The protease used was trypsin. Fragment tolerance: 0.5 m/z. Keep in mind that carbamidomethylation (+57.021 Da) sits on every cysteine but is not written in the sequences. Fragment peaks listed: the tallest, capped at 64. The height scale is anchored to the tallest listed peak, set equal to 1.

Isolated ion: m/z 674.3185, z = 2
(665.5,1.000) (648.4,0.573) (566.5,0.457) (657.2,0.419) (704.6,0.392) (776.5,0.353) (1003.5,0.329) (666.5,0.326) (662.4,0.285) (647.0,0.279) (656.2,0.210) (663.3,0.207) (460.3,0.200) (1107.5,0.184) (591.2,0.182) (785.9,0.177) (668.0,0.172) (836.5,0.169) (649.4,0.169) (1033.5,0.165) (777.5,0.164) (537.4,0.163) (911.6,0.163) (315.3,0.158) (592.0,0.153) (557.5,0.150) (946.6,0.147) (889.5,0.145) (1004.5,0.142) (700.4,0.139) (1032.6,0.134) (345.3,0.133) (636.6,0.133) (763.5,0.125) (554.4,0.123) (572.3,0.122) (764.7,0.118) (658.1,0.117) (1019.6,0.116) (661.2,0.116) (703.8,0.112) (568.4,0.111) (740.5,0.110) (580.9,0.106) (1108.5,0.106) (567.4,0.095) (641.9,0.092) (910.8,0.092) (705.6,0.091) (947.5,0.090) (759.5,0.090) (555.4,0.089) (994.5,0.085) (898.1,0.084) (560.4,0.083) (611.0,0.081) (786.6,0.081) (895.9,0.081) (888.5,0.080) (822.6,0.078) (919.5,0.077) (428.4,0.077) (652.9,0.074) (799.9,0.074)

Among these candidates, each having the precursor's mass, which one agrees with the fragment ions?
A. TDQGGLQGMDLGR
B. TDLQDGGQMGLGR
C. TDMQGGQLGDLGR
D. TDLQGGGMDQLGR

A

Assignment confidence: confident, 99%
Fragment matches: 460.3 y4, 648.4 y6, 776.5 y7, 889.5 y8, 946.6 y9, 566.5 y11^2+, 572.3 b6, 700.4 b7, 888.5 b9, 554.4 b6-18, 345.3 y3 or b3, 1003.5 y10 or b10, 665.5 prec-18^2+, 649.4 y6 M+1, 777.5 y7 M+1, 947.5 y9 M+1